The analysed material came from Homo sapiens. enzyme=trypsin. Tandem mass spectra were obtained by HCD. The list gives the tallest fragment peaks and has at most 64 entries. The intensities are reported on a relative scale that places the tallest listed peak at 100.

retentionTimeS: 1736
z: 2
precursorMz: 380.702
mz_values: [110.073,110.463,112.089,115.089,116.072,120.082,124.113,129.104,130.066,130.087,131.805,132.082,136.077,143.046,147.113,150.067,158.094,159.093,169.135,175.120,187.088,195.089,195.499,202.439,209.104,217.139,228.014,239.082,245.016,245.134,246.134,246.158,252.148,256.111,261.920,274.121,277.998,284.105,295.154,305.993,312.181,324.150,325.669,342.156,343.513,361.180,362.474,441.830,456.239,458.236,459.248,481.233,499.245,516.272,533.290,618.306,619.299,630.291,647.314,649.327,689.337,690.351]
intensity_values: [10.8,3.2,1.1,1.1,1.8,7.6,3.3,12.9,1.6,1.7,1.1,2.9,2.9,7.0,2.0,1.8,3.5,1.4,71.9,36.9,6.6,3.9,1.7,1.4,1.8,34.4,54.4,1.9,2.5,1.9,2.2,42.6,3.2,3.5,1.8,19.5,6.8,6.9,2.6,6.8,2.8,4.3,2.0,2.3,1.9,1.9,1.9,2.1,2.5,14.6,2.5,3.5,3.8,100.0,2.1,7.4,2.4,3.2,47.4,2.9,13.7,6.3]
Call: IMGFHR
Assignment confidence: 98%
Formula: C34H53N11O7S | Explained intensity: 42%
Fragment matches: 110.073 [immonium H], 112.089 [immonium R-NH3], 120.082 [immonium F], 158.094 [y1-NH3], 175.120 [y1], 217.139 [a2], 245.134 [b2], 295.154 [y2-NH3], 312.181 [y2], 342.156 [internal GFH], 459.248 [y3], 499.245 [y4-NH3], 516.272 [y4], 630.291 [y5-NH3], 647.314 [y5]